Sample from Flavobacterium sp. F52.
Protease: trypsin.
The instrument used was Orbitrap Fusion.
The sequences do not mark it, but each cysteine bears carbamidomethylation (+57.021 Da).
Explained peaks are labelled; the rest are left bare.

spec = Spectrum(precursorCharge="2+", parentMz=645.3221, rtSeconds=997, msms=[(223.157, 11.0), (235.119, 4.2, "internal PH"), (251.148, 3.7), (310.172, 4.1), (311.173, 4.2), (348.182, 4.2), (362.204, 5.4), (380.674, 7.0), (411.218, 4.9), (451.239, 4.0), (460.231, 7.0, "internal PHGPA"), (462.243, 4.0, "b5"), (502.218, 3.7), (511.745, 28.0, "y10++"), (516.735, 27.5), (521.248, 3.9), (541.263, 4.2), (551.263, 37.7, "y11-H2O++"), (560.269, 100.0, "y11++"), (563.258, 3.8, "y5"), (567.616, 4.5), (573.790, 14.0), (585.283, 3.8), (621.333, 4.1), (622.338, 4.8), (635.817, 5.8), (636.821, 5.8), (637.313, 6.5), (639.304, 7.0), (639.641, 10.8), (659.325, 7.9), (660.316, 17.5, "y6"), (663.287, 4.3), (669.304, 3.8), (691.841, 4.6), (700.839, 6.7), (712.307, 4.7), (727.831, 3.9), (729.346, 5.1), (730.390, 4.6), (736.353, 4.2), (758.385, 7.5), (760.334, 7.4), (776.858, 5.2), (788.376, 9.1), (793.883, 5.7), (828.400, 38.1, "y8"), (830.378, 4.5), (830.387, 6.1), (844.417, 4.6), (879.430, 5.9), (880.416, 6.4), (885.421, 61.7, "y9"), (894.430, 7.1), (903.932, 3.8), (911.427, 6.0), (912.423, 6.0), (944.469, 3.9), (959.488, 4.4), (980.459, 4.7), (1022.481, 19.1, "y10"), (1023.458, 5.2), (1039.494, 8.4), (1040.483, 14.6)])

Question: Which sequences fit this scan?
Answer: GIPHGPAPGAMER
Probability correct: 90%
Probably mixed in: HIQELEETYK, 2+, precursor 645.32. Ions: 251.148 b2, 621.333 b5, 669.304 y5, 911.427 y7, 980.459 b8, 1039.494 y8